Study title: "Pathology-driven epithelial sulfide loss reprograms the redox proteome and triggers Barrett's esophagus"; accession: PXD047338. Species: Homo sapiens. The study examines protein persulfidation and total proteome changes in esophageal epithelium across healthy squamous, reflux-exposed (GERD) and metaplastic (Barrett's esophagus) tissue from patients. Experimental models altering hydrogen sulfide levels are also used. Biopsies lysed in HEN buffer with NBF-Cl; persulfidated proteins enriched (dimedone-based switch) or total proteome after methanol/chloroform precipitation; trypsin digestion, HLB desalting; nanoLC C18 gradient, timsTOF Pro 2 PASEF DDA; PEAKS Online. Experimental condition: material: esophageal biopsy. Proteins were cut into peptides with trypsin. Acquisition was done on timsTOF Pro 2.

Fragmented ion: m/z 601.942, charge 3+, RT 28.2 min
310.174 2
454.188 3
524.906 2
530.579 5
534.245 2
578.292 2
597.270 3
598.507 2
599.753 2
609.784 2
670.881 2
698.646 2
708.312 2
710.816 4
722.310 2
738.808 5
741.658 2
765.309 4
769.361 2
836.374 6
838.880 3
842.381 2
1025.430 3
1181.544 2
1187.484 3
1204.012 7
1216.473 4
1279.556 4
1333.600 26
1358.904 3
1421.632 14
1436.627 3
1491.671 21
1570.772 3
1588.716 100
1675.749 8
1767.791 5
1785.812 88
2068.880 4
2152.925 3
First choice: QSPASPERDYSP[Oxidation]YYK - 0.65
Interpreted peaks:
  1588.716 y13
  1333.600 y10
  1491.671 y12
  1675.749 y14
  836.374 y6
  738.808 b13-18^2
  710.816 y11^2
  454.188 b5-17
  310.174 y2